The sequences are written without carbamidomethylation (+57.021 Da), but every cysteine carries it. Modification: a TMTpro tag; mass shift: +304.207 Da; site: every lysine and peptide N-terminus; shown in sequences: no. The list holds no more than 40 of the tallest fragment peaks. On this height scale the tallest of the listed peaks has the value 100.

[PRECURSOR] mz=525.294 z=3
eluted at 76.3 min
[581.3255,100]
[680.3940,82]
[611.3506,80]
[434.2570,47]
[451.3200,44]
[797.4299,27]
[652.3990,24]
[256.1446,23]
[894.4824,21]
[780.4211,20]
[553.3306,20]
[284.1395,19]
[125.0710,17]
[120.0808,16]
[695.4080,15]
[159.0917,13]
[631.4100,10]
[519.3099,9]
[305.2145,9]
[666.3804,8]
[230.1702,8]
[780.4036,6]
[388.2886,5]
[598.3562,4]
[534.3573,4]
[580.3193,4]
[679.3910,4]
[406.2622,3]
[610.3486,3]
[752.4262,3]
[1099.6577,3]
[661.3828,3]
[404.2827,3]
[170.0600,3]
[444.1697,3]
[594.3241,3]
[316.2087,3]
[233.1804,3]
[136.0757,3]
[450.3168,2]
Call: EFVPWCK, 99%
Theoretical neutral mass: 1572.8620 Da; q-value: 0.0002; Order taken from the database: none
Fragment ions: F immonium 120.0808, W immonium 159.0917, internal-PW-28 256.1446, internal-PW 284.1395, intact tag 305.2145, a1 406.2622, b1 434.2570, internal-PWC 444.1697, y1 451.3200, a2 553.3306, b2 581.3255, y2-17 594.3241, y2 611.3506, a3 652.3990, b3 680.3940, y3-17 780.4036, y3 797.4299, y4 894.4824

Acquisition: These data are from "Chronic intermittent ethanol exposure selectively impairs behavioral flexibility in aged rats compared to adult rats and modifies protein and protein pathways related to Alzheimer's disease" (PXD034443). Source species: Rattus norvegicus. Sample conditions: material: hippocampus; time: young adult (8 weeks old at start); tmt mix: ethanol gavage and water gavage rats; fraction: 11. The protein sample was treated with trypsin for digestion. Recorded on Q Exactive HF.